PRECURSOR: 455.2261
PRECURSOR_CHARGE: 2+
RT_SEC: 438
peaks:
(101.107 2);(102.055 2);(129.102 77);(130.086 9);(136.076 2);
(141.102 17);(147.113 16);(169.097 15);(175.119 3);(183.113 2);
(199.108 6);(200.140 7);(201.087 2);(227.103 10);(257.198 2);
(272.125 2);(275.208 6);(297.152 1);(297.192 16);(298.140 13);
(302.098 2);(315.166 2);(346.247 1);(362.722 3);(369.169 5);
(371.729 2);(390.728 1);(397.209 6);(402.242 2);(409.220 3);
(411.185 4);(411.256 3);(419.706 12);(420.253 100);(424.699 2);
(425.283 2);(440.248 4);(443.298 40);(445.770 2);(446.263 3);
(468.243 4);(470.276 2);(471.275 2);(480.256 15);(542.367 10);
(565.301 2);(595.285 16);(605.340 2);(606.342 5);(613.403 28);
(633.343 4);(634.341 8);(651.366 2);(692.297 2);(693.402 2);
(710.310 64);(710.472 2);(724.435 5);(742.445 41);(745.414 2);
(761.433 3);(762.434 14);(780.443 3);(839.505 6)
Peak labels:
101.107  immonium K
136.076  immonium Y
175.119  y1
183.113  b2-NH3
200.140  b2
297.152  b3-H2O
302.098  DDA internal
315.166  b3
409.220  y3
419.706  y7^2+
480.256  y4
595.285  y5
692.297  y6-H2O
710.310  y6
Possible identities:
- AKDDAYAR (0.99)
Modifications: none
Matched intensity: 20%
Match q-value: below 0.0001
From protein: Nitroreductase (Amuc_2137, B2UPR8)
Precursor neutral mass: 908.438 Da
Order taken from the database: Y6-A7
Likely interfering peptide: APEAVPAKK [z=2] - y1 147.113, b2 169.097, y2 275.208, b3 298.140, y3 346.247, y4 443.298, b5 468.243, y5 542.367, b6 565.301, y6 613.403, y7 742.445

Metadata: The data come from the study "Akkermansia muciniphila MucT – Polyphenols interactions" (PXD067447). Organism of origin: Akkermansia muciniphila ATCC BAA-835. Sample details: strain: MucT (ATCC BAA-835); material: cells; medium: basal medium; treatment: vehicle control; time: 21 h. Enzymatic digestion was performed using trypsin. Recorded with HCD fragmentation (instrument: Orbitrap Exploris 480).